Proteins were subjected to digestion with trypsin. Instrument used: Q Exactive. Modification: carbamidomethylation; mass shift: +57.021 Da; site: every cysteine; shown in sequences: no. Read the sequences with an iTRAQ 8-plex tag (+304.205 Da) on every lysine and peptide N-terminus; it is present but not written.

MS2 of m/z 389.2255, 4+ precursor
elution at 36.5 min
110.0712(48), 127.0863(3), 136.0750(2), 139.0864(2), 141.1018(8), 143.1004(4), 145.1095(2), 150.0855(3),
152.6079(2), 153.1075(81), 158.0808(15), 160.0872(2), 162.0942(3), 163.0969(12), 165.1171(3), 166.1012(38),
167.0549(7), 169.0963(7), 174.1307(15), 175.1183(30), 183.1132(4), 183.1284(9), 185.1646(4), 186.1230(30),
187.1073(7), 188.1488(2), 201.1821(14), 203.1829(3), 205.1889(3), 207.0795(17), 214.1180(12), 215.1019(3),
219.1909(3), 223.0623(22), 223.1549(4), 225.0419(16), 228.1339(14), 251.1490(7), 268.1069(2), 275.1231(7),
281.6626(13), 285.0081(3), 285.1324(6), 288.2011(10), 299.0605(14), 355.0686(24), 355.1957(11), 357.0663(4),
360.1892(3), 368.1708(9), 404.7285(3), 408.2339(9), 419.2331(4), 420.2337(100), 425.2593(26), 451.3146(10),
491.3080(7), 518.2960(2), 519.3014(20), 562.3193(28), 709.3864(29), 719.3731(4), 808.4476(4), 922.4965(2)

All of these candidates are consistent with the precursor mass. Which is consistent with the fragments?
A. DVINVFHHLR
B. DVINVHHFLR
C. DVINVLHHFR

DVINVFHHLR, candidate A.

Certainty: 99%
Annotation: 110.0712 imm H | 175.1183 y1 | 186.1230 int. NV-CO | 214.1180 int. NV | 223.1549 int. HL-CO | 228.1339 int. IN | 251.1490 int. HL | 275.1231 int. HH | 281.6626 y4++ | 285.1324 int. FH | 288.2011 y2 | 355.1957 y5++ | 404.7285 y6++ | 408.2339 y3-NH3 | 420.2337 b1 | 425.2593 y3 | 491.3080 a2 | 518.2960 y8++ | 519.3014 b2 | 562.3193 y4 | 709.3864 y5 | 808.4476 y6 | 922.4965 y7